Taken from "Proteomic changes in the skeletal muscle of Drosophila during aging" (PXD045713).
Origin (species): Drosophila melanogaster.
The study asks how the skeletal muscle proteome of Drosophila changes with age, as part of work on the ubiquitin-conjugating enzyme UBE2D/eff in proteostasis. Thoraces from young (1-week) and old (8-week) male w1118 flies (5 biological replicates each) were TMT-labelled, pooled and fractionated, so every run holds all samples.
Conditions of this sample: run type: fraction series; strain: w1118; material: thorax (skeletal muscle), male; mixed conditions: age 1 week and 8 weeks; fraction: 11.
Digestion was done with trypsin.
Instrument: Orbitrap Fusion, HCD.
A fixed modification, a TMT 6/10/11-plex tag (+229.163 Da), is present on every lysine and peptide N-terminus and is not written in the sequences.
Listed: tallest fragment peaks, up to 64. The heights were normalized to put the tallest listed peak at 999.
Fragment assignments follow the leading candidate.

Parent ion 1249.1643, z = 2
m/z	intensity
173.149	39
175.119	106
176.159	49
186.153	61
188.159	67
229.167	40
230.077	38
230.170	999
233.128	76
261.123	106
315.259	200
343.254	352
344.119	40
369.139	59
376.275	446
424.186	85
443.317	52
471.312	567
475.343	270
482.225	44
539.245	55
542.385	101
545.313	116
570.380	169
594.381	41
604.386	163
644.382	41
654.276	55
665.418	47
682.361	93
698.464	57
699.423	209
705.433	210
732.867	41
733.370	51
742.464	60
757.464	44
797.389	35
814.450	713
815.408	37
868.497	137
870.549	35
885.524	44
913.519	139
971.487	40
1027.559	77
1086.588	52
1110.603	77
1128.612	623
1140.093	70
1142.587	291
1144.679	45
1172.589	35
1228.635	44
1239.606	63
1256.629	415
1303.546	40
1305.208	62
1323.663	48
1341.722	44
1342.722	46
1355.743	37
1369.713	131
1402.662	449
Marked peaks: y1 (376.275), y2 (475.343), y3 (604.386), y4 (705.433), y5 (868.497), y7 (1128.612), y9 (1355.743), b1 (343.254), b2 (471.312), b3 (570.380), b4 (699.423), b5 (814.450), b6 (913.519), b7 (1027.559), b8 (1142.587), b9 (1256.629), b10 (1369.713), y7-H2O (1110.603), b9-NH3 (1239.606), a1 (315.259), a2 (443.317), a3 (542.385), a6 (885.524), a9 (1228.635), a10 (1341.722), internal ND (230.077), internal PY-CO (233.128), internal PY (261.123), internal NDN (344.119), internal PYY (424.186), internal PYYTE (654.276), intact tag (230.170), a10 isotope (1342.722)
Best match: IQVEDVNDNIPYYTEVK, probability 99%
Elemental formula: C107[13C]8H179N23[15N]2O36 | Monoisotopic mass: 2496.3154 Da | Error: -0.5 ppm | Explained intensity: 77% | Observed mass: 2496.314 Da | Residues whose order the peaks leave open: P11-Y12